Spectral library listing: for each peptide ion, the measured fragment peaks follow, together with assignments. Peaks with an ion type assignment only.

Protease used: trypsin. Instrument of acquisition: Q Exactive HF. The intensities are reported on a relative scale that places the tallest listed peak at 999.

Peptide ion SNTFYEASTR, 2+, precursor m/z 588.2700
120.081 → 286 [imm(F)]
136.076 → 238 [imm(Y)]
158.093 → 95 [y1-NH3]
174.087 → 55 [a2]
175.119 → 244 [y1]
185.056 → 146 [b2-NH3]
189.086 → 35 [int ST]
198.086 → 30 [int NT-H2O]
202.082 → 555 [b2]
216.098 → 40 [int NT]
221.128 → 249 [int TF-CO]
231.113 → 60 [int TF-H2O]
249.123 → 58 [int TF]
259.140 → 80 [y2-NH3]
265.117 → 55 [int YE-CO]
275.136 → 28 [a3]
276.167 → 58 [y2]
283.144 → 81 [int FY-CO]
285.120 → 326 [b3-H2O]
293.115 → 86 [int YE]
303.130 → 195 [b3]
311.140 → 62 [int FY]
346.174 → 71 [y3-NH3]
363.200 → 95 [y3]
364.151 → 32 [int YEA]
417.208 → 42 [y4-NH3]
432.187 → 48 [b4-H2O]
434.235 → 533 [y4]
440.184 → 38 [int FYE]
545.267 → 62 [y5-H2O]
563.278 → 540 [y5]
709.313 → 41 [y6-NH3]
726.342 → 999 [y6]
873.409 → 419 [y7]
956.443 → 32 [y8-H2O]
974.457 → 200 [y8]
Conf.: 0.99

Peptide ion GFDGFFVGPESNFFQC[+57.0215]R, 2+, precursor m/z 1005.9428
120.081 → 999 [imm(F)]
175.119 → 189 [y1]
177.102 → 318 [a2]
205.097 → 204 [b2]
262.118 → 57 [int NF]
263.103 → 72 [int FD]
267.148 → 80 [int FF-CO]
295.142 → 56 [int FF]
320.124 → 299 [b3]
335.148 → 65 [y2]
352.164 → 82 [int GFF]
359.136 → 92 [b4-H2O]
377.145 → 132 [b4]
463.208 → 150 [y3]
496.219 → 106 [int SNFF]
757.346 → 65 [y5]
854.369 → 65 [y6-NH3]
871.394 → 58 [y6]
958.414 → 154 [y7]
1184.510 → 293 [y9]
1241.536 → 645 [y10]
1487.670 → 101 [y12]
1488.667 → 119 [y12 isotope]
Conf.: 0.99

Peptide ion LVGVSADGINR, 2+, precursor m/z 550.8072
158.092 → 85 [y1-NH3]
175.118 → 189 [y1]
185.164 → 999 [a2]
213.159 → 327 [b2]
244.090 → 54 [int ADG]
270.180 → 271 [b3]
272.134 → 115 [y2-NH3]
459.267 → 824 [y4]
574.293 → 112 [y5]
645.327 → 203 [y6]
732.363 → 590 [y7]
888.451 → 652 [y9]
Conf.: 0.99

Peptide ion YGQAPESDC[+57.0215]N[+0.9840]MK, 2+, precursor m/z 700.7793
129.102 → 111 [y1-H2O]
136.075 → 999 [imm(Y)]
147.112 → 129 [y1]
186.086 → 163 [int GQ]
193.098 → 67 [a2]
221.092 → 220 [b2]
227.104 → 80 [int PE]
278.152 → 273 [y2]
314.137 → 66 [int PES]
349.150 → 394 [b3]
553.205 → 125 [y4]
704.217 → 236 [int PESDC[+57.0215]N[+0.9840]]
755.269 → 100 [y6]
981.371 → 185 [y8]
Conf.: 0.99